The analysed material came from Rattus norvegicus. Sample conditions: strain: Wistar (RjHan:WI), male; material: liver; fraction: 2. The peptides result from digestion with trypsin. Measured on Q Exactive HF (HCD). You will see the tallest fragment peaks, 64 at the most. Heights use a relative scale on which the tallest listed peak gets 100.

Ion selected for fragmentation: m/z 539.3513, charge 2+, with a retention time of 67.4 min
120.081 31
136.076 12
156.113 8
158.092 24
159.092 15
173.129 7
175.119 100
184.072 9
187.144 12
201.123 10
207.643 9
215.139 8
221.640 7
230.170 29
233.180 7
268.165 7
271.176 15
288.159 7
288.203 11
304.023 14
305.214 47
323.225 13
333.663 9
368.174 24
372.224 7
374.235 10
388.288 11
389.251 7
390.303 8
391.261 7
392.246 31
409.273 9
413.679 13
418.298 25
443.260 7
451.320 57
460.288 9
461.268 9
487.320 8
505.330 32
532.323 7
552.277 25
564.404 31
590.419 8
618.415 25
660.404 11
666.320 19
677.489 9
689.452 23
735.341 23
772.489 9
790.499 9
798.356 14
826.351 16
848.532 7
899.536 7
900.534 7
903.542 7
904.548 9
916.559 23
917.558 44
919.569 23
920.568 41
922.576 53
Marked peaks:
175.119  y1 +R
288.203  y2 +L
389.251  y3 +T
460.288  y4 +A
660.404  y6 +SI
418.298  b1 +(tmtpro)-L
505.330  b2 +S
618.415  b3 +I
689.452  b4 +A
790.499  b5 +T
158.092  y1-NH3
271.176  y2-NH3
372.224  y3-NH3
443.260  y4-NH3
221.640  y4-H2O++
487.320  b2-H2O
772.489  b5-H2O
390.303  a1
590.419  a3
305.214  whole tag
Sequence: (tmtpro)-LSIATLR
How sure: 0.99
Chemical formula: C42[13C]7H89N11[15N]2O13; Precursor error: +0.2 ppm; Explained intensity: 34%; Backbone bonds with an ion: 6 of 6; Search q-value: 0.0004; Measured neutral mass: 1076.688 Da